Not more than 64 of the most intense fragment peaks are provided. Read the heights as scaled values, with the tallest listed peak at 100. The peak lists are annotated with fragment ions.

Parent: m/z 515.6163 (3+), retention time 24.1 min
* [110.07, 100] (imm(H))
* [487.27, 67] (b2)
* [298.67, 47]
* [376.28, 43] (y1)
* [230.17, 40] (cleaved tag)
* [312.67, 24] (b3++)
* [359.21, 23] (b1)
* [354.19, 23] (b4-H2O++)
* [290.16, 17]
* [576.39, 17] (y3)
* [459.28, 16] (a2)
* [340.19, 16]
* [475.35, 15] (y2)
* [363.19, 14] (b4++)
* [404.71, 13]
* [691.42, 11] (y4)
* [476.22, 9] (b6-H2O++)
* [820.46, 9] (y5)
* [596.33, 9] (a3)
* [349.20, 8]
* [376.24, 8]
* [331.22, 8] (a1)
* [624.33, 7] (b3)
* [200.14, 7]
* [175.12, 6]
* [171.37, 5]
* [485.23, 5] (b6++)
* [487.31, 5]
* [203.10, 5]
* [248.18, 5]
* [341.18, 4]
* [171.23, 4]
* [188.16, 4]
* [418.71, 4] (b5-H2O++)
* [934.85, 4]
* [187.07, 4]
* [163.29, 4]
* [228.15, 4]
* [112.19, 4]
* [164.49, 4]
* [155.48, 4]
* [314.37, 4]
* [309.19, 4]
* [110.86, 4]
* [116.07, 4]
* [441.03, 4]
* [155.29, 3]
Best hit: [TMT6plex]-EQHTEDTVK[TMT6plex] (99%)
Molecular formula: C60[13C]8H111N15[15N]2O23
Theoretical neutral mass: 1543.8248 Da
Mass error: +1.5 ppm
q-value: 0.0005
Protein match: Leucine-rich repeat flightless-interacting protein 1 (LRRFIP1, Q32MZ4)
Position in protein: 324-332

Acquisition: organism=Homo sapiens. Experimental condition: strain: HUDEP2; material: cells; mixed conditions: wild type and HBB knockout. Digestion protease: trypsin. MS instrument: LTQ Orbitrap | fragmentation: HCD.